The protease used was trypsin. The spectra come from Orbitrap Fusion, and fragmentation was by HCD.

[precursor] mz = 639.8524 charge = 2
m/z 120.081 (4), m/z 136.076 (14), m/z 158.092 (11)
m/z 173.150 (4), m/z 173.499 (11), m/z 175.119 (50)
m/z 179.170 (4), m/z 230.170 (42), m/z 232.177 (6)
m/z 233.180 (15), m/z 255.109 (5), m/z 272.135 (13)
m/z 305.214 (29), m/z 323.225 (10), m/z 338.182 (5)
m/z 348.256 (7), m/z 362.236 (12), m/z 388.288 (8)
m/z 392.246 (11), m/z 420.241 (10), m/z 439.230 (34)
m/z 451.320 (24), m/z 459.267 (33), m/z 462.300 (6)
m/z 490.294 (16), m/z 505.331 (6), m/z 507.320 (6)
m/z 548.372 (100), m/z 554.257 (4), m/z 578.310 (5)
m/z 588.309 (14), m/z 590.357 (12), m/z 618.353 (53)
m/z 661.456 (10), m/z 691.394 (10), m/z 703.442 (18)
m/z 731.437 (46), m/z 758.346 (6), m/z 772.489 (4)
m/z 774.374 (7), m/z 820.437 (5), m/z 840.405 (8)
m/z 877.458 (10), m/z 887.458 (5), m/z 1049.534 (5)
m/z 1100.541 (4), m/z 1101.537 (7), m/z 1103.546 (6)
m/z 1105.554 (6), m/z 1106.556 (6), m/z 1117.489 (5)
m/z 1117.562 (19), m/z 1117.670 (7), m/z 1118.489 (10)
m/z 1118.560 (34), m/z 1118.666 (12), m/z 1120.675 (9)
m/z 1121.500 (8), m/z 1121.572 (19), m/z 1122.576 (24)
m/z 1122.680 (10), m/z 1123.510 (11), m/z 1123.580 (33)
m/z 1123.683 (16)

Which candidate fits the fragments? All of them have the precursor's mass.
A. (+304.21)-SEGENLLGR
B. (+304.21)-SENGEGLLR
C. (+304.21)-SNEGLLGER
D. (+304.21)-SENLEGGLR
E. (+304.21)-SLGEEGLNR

Option E.

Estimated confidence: confident
Peak assignments:
y1	175.119
y4	459.267
y5	588.309
y7	774.374
y8	887.458
b1	392.246
b2	505.331
b4	691.394
b5	820.437
b6	877.458
y1-NH3	158.092
y2-NH3	272.135
whole tag	305.214